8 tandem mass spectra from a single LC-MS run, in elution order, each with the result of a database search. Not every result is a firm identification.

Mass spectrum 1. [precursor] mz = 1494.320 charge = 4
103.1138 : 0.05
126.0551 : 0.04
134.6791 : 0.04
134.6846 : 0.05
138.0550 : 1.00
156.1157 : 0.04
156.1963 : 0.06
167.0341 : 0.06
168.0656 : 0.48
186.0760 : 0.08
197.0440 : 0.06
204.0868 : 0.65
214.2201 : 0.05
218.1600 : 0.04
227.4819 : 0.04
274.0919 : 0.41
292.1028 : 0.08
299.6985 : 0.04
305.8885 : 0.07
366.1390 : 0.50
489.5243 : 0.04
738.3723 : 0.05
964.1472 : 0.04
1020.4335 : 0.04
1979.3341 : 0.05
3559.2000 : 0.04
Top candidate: unidentified

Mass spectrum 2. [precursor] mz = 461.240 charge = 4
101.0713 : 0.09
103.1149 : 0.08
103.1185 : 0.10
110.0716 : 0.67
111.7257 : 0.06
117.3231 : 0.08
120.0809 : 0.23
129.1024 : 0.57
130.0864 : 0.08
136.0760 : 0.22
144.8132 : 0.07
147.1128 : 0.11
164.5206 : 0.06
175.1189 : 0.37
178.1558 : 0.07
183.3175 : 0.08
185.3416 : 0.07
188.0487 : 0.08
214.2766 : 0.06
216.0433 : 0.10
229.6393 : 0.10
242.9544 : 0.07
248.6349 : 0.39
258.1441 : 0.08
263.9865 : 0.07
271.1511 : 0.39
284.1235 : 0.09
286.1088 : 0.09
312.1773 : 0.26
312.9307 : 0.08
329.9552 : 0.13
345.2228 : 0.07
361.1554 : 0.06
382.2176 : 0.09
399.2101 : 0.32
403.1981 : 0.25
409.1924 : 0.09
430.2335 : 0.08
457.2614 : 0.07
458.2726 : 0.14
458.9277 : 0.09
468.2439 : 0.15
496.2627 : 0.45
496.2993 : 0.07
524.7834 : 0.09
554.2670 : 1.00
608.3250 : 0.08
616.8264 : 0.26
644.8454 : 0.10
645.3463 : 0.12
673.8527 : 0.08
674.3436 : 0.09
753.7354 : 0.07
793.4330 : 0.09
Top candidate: RNPADPQRIPSNPSHR, strong, 90%
Annotation: 175.1189: y1 | 312.1773: y2 | 399.2101: y3 | 496.2627: y4 | 248.6349: y4^2 | 644.8454: y11^2 | 430.2335: y11^3 | 271.1511: b2 | 554.2670: b5 | 468.2439: b8^2 | 524.7834: b9^2 | 616.8264: b11^2 | 673.8527: b12^2 | 284.1235: int PAD | 382.2176: int PQR | 101.0713: Imm-Q | 110.0716: Imm-H | 645.3463: y11^2 M+1

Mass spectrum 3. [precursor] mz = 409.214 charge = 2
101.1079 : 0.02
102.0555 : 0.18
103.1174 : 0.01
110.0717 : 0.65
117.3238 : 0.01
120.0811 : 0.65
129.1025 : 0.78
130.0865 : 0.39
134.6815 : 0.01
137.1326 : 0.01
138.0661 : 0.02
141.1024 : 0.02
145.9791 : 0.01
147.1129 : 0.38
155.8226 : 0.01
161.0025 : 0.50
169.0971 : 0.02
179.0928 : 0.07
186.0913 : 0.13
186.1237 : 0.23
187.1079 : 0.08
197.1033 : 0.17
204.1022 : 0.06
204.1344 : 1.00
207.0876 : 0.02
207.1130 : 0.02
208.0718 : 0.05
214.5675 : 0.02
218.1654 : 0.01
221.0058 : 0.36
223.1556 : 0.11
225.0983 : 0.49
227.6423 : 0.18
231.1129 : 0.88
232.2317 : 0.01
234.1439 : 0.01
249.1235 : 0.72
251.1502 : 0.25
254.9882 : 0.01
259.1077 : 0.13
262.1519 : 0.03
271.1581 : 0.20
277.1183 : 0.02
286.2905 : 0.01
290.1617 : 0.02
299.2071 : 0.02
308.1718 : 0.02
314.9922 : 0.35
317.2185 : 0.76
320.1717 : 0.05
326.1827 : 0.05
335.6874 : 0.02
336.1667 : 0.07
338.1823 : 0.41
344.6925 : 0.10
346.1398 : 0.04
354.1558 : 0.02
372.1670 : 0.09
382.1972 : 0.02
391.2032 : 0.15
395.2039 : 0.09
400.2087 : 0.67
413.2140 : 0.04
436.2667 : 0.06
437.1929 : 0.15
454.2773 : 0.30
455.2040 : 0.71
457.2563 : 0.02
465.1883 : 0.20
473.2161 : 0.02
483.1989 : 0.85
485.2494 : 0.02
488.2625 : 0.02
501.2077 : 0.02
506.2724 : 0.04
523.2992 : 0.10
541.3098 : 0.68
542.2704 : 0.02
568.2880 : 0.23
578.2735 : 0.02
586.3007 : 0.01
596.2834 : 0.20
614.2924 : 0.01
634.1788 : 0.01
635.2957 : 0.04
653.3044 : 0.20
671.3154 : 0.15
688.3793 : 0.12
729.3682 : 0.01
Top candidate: EFSHLGK, very strong, 99%
Annotation: 147.1129: y1 | 204.1344: y2 | 317.2185: y3 | 454.2773: y4 | 227.6423: y4^2 | 541.3098: y5 | 271.1581: y5^2 | 688.3793: y6 | 344.6925: y6^2 | 277.1183: b2 | 501.2077: b4 | 614.2924: b5 | 671.3154: b6 | 129.1025: y1-H2O | 130.0865: y1-NH3 | 186.1237: y2-H2O | 187.1079: y2-NH3 | 299.2071: y3-H2O | 436.2667: y4-H2O | 523.2992: y5-H2O | 262.1519: y5-H2O^2 | 335.6874: y6-H2O^2 | 259.1077: b2-H2O | 346.1398: b3-H2O | 483.1989: b4-H2O | 596.2834: b5-H2O | 653.3044: b6-H2O | 102.0555: a1 | 249.1235: a2 | 473.2161: a4 | 586.3007: a5 | 400.2087: p-H2O^2 | 197.1033: int SH-CO | 207.0876: int SH-H2O | 223.1556: int HL-CO | 225.0983: int SH | 251.1502: int HL | 308.1718: int HLG | 320.1717: int SHL-H2O | 338.1823: int SHL | 354.1558: int FSH-H2O | 372.1670: int FSH | 395.2039: int SHLG | 485.2494: int FSHL | 101.1079: Imm-K | 110.0717: Imm-H | 120.0811: Imm-F

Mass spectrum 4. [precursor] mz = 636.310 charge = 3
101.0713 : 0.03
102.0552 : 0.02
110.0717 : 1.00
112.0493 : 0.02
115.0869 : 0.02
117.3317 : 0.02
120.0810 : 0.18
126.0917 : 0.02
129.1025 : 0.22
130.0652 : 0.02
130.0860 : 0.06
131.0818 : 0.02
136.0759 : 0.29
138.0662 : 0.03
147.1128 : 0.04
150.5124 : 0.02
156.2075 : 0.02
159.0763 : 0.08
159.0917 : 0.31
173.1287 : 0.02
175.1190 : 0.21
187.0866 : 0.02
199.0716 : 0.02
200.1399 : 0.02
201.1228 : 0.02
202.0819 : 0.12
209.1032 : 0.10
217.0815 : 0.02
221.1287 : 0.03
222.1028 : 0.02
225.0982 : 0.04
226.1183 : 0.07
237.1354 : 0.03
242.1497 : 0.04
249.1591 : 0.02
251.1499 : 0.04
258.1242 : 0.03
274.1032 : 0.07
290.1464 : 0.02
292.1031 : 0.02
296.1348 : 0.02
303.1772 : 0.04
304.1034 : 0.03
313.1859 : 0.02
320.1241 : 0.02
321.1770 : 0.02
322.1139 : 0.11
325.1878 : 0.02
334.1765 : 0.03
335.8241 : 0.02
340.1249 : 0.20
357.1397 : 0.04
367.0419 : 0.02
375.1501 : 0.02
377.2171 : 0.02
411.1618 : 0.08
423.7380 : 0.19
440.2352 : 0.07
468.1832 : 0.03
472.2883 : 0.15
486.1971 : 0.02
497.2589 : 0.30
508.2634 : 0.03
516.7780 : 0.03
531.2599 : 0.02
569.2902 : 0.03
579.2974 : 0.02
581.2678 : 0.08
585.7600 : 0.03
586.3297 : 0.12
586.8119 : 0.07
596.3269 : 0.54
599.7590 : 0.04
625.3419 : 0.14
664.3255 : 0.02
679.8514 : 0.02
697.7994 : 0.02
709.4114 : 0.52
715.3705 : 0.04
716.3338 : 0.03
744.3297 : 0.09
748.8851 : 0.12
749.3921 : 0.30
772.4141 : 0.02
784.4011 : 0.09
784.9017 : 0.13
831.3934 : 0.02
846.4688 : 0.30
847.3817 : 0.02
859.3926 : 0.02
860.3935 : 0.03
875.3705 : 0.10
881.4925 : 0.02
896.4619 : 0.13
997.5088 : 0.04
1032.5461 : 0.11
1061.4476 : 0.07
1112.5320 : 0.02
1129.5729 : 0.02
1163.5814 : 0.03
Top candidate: DSHAGLYMWHLVGHQR, very strong, 99%
Annotation: 175.1190: y1 | 303.1772: y2 | 440.2352: y3 | 497.2589: y4 | 596.3269: y5 | 709.4114: y6 | 846.4688: y7 | 423.7380: y7^2 | 1032.5461: y8 | 516.7780: y8^2 | 1163.5814: y9 | 748.8851: y12^2 | 784.4011: y13^2 | 340.1249: b3 | 411.1618: b4 | 468.1832: b5 | 581.2678: b6 | 744.3297: b7 | 875.3705: b8 | 1061.4476: b9 | 599.7590: b10^2 | 579.2974: y5-NH3 | 508.2634: y8-NH3^2 | 322.1139: b3-H2O | 716.3338: a7 | 847.3817: a8 | 209.1032: int HA | 225.0982: int SH | 242.1497: int AGL | 251.1499: int HL | 296.1348: int SHA | 334.1765: int GLY | 101.0713: Imm-Q | 110.0717: Imm-H | 136.0759: Imm-Y | 159.0917: Imm-W | 784.9017: y13^2 M+1

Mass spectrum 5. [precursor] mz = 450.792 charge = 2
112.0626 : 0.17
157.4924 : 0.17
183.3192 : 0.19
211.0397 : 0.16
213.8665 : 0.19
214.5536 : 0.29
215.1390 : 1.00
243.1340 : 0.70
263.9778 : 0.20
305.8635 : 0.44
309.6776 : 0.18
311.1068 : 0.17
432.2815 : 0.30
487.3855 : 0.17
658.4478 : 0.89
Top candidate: IEIIATLK, strong, 90%
Annotation: 432.2815: y4 | 658.4478: y6 | 243.1340: b2 | 215.1390: a2

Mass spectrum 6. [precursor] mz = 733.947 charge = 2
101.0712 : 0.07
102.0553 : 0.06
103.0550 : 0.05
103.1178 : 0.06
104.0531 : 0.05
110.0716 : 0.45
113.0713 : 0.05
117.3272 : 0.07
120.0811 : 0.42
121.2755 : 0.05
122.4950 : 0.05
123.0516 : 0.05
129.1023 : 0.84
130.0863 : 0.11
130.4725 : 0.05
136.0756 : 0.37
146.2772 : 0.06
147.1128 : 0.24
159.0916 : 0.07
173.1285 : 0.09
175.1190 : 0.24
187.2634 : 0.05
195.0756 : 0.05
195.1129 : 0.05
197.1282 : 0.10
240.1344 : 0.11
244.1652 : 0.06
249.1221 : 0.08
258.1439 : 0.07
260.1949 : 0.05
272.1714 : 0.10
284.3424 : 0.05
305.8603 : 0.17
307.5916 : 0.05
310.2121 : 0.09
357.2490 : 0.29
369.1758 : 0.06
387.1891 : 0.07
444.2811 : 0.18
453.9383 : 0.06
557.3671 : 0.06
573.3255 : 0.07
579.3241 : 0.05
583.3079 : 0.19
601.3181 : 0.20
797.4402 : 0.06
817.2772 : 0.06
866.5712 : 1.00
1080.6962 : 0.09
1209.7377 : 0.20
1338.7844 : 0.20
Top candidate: KEETIPVIISPLK, very strong, 99%
Annotation: 147.1128: y1 | 260.1949: y2 | 357.2490: y3 | 444.2811: y4 | 557.3671: y5 | 866.5712: y8 | 1080.6962: y10 | 1209.7377: y11 | 1338.7844: y12 | 258.1439: b2 | 387.1891: b3 | 601.3181: b5 | 797.4402: b7 | 129.1023: y1-H2O | 130.0863: y1-NH3 | 240.1344: b2-H2O | 369.1758: b3-H2O | 583.3079: b5-H2O | 573.3255: a5 | 197.1282: int PV | 310.2121: int IPV | 102.0553: Imm-E

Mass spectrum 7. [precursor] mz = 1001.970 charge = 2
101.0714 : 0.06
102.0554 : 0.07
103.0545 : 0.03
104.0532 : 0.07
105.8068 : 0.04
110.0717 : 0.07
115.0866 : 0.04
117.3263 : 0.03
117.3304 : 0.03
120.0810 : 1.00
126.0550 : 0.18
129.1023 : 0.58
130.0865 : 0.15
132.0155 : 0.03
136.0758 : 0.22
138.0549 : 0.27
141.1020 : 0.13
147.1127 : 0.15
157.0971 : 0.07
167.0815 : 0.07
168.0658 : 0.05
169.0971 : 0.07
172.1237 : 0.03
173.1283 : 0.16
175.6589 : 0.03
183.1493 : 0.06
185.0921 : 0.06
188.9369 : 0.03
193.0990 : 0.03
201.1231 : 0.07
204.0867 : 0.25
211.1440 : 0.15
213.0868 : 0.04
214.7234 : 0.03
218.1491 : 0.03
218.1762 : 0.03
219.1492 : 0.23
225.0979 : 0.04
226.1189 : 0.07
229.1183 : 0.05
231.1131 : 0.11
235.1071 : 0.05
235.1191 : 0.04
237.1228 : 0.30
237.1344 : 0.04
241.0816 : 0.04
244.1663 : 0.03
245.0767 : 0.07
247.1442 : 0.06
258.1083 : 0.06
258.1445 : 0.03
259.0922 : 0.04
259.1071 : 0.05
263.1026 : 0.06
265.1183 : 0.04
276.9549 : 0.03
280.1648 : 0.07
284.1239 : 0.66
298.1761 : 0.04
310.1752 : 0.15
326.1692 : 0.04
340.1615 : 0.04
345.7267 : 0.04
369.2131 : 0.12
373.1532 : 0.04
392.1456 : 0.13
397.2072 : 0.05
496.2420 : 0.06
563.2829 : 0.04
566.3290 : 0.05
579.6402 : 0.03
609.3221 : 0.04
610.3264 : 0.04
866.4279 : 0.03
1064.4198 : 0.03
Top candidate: unassigned

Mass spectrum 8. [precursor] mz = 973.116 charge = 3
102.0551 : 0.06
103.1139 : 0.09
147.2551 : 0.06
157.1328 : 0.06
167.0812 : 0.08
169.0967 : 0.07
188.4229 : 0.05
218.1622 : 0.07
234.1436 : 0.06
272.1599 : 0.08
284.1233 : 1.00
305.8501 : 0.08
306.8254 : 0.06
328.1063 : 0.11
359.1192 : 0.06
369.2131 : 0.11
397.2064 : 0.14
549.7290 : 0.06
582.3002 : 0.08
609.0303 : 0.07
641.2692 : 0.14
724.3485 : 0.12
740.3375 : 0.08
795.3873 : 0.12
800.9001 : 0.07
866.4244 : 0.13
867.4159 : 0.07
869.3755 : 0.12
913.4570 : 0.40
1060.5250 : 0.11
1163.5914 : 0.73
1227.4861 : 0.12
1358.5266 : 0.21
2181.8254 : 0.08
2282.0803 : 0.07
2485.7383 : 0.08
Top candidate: SHCIAEVENDEMPADLPSLAADFVESK, strong, 90%
Annotation: 234.1436: y2 | 724.3485: y6 | 795.3873: y7 | 866.4244: y8 | 1163.5914: y11 | 582.3002: y11^2 | 328.1063: b3 | 641.2692: b6 | 740.3375: b7 | 869.3755: b8 | 549.7290: b10^2 | 1227.4861: b11 | 1358.5266: b12 | 169.0967: int PA | 272.1599: int SLA | 284.1233: int PAD | 359.1192: int END | 369.2131: int PSLA | 397.2064: int PADL | 102.0551: Imm-E

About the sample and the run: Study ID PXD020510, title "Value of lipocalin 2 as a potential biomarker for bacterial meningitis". Material from Homo sapiens was analysed. The sample: material: cerebrospinal fluid. Protease for the digest: trypsin. The data come from Q Exactive HF.